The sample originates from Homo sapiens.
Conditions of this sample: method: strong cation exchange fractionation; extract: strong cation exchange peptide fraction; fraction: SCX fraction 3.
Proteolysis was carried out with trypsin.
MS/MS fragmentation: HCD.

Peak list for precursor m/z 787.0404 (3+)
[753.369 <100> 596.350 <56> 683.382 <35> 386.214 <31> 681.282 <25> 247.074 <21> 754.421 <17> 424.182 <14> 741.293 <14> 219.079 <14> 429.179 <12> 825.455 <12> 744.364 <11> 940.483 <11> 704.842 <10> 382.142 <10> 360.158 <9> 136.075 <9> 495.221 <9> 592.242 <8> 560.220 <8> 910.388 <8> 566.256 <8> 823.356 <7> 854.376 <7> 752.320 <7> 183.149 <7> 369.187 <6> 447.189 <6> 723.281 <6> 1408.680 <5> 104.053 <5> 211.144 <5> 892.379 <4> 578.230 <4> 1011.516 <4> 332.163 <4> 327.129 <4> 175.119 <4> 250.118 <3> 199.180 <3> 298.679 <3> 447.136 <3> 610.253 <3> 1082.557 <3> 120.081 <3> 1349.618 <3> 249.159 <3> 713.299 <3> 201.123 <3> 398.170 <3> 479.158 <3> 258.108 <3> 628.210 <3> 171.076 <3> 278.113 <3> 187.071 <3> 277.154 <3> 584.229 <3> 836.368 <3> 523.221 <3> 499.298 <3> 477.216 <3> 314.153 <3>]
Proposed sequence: DMISMYLPPGGDAADAASPLPGGR 99%
Modifications: none
Elemental formula: C101H159N27O34S2
Monoisotopic mass: 2358.0984 Da
Share of listed intensity explained: 82%
Cleavages seen: 17 of 23
Measured neutral mass: 2358.099 Da
Order taken from the database: D1-M2, P9-D12, P21-G23
Peak assignments:
  175.119 y1
  386.214 y4
  499.298 y5
  596.350 y6
  298.679 y6(2+)
  683.382 y7
  754.421 y8
  825.455 y9
  940.483 y10
  1011.516 y11
  1082.557 y12
  1408.680 y16
  704.842 y16(2+)
  753.369 y17(2+)
  247.074 b2
  360.158 b3
  447.189 b4
  578.230 b5
  741.293 b6
  854.376 b7
  369.187 y4-NH3
  744.364 y17-H2O(2+)
  429.179 b4-H2O
  560.220 b5-H2O
  723.281 b6-H2O
  836.368 b7-H2O
  219.079 a2
  332.163 a3
  713.299 a6
  183.149 int LP-CO
  187.071 int DA
  201.123 int IS
  211.144 int LP
  249.159 int YL-CO
  258.108 int DAA
  277.154 int YL
  327.129 int PGGD
  382.142 int SMY
  424.182 int PPGGD
  495.221 int PPGGDA
  104.053 imm M
  136.075 imm Y